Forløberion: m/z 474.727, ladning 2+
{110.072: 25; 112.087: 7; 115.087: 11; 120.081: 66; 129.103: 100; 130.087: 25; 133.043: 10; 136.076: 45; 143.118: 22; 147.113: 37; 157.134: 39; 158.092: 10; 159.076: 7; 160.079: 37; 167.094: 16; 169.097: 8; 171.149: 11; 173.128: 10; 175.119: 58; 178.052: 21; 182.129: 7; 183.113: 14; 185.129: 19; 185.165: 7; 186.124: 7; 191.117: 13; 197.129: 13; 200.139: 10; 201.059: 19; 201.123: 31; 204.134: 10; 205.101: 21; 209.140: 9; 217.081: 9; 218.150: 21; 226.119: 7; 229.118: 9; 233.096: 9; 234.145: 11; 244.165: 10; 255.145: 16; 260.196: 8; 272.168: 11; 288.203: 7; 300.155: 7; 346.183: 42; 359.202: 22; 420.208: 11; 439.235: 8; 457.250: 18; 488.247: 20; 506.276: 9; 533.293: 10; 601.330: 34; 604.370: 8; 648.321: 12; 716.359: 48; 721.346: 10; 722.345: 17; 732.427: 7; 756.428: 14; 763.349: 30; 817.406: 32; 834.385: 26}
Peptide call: MTDLESPR
Certainty: 0.99
Lower-ranked matches: -
Mods: none; Chemical formula: C38H65N11O15S; Theoretical neutral mass: 947.4382 Da; Bonds covered: 7 of 7; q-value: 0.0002; Species: Tenebrio molitor; Precursor neutral mass: 947.439 Da; Residues whose order the peaks leave open: none
Ions assigned:
- y(1), 175.12
- y(6), 716.36
- y(5), 601.33
- y(7), 817.41
- y(3), 359.20
- a(2), 205.10
- y(4), 488.25
- y(2)-17, 255.15
- y(2), 272.17
- y(1)-17, 158.09
- b(2), 233.10
- Imm-R-17, 112.09

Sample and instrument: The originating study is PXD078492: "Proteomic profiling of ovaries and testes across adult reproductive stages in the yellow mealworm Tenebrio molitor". Source organism: Tenebrio molitor. Experimental condition: material: ovary; time: 1 days post-eclosion. Enzymatic digestion was performed using trypsin. Mass spectrometer Q Exactive HF, fragmentation HCD.